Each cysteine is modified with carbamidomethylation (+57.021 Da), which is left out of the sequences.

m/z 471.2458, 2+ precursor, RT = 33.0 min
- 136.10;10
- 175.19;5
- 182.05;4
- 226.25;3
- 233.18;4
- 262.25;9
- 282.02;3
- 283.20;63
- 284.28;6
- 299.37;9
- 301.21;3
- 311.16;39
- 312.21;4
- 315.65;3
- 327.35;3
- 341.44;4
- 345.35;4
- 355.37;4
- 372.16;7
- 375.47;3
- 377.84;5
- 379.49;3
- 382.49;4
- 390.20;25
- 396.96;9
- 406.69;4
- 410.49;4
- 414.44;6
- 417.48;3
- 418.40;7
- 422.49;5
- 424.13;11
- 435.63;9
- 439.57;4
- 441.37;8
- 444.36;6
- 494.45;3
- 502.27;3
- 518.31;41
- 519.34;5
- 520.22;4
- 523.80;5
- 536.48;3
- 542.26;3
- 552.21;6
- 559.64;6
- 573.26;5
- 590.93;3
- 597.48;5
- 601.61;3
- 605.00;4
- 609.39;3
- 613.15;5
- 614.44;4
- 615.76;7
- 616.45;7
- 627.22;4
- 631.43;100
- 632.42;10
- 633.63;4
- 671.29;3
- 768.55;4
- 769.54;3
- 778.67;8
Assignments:
175.19 → y1 +R
262.25 → y2 +S
390.20 → y3 +Q
518.31 → y4 +Q
631.43 → y5 +L
778.67 → y6 +F
311.16 → b2 +YF
424.13 → b3 +L
552.21 → b4 +Q
283.20 → a2
519.34 → y4 iso1
632.42 → y5 iso1
Best candidate: YFLQQSR - 0.99
Mods: none
Chemical formula: C43H64N12O12
Mass error: +0.4 ppm
Matched intensity: 57%
Backbone bonds with an ion: 6 of 6
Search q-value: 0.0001
Protein match: Ferritin (A0A8D1JAQ7)
Taxon: Sus scrofa
Observed mass: 940.477 Da
Order not fixed by the main ion series: none

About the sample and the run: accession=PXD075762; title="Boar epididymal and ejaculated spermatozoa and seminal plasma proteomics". This sample is of Sus scrofa domesticus origin. Conditions of this sample: strain: Pietrain; material: epididymal spermatozoa; health: mature fertile; fraction: gel band 14; extract: SDS extraction, SDS-PAGE in-gel tryptic digest. Protein digestion was performed with trypsin. MS2 spectra: CID, acquired on LTQ Orbitrap Velos. Low-resolution MS/MS; allow 0.5 m/z on fragment masses.